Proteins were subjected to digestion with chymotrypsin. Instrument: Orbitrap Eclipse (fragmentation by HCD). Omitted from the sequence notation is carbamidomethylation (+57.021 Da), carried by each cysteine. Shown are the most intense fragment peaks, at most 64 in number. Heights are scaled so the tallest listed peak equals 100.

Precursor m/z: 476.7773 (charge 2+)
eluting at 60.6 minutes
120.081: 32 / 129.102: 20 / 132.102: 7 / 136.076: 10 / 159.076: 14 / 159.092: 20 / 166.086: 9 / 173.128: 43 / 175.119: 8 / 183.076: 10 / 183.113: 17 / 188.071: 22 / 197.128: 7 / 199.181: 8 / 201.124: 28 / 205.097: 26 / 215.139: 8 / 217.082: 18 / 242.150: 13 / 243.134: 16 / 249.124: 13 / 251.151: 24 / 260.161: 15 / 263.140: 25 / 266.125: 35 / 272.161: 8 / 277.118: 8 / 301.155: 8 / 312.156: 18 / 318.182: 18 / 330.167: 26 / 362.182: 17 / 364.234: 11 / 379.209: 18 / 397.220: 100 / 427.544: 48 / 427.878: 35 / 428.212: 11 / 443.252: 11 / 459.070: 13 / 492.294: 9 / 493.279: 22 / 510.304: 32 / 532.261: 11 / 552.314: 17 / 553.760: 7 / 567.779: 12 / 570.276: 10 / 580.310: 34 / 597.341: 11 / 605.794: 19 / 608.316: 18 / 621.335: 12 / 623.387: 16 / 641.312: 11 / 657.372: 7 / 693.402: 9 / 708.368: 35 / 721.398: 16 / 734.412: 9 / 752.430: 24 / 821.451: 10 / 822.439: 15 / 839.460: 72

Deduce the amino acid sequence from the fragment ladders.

The uncharged mass of the precursor at m/z 476.7773 (2+) is 951.540 Da.

y ladder, read from the C-terminal end, beginning with water plus a proton (19.018):
y1 132.102: +113.084 = L/I
y2 260.161: +128.059 = Q
y3 397.220: +137.059 = H
y4 510.304: +113.084 = L/I
y5 623.387: +113.083 = L/I
y6 752.430: +129.043 = E
y7 839.460: +87.030 = S
MH+ exceeds the last y ion by 113.09, corresponding to L/I

b series, reading in from the N-terminus, initial value a proton (1.007):
b2 201.124: +200.117 = a gap that could be L/I + S, or T + V
b3 330.167: +129.043 = E
b4 443.252: +113.085 = L/I
b? 821.451: +378.199 = a stretch of undetermined residues
The last b ion falls 113.09 short of MH+ minus water, which corresponds to L/I

The peptide matched here is ISEIIHQL; its mass is calculated as 951.539 Da. The steps do not tell L from I, so the letters chosen there are not shown by the ladders.

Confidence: 99%
Peak annotations: y1 at 132.102 | a2 at 173.128 | b2-H2O at 183.113 | b2 at 201.124 | y2-H2O at 242.150 | y2-NH3 at 243.134 | y2 at 260.161 | b3-H2O at 312.156 | b3 at 330.167 | internal IIH at 364.234 | y3-H2O at 379.209 | y3 at 397.220 | b4 at 443.252 | y4-H2O at 492.294 | y4-NH3 at 493.279 | y4 at 510.304 | y5 at 623.387 | y6 at 752.430 | b7 at 821.451 | y7-NH3 at 822.439 | y7 at 839.460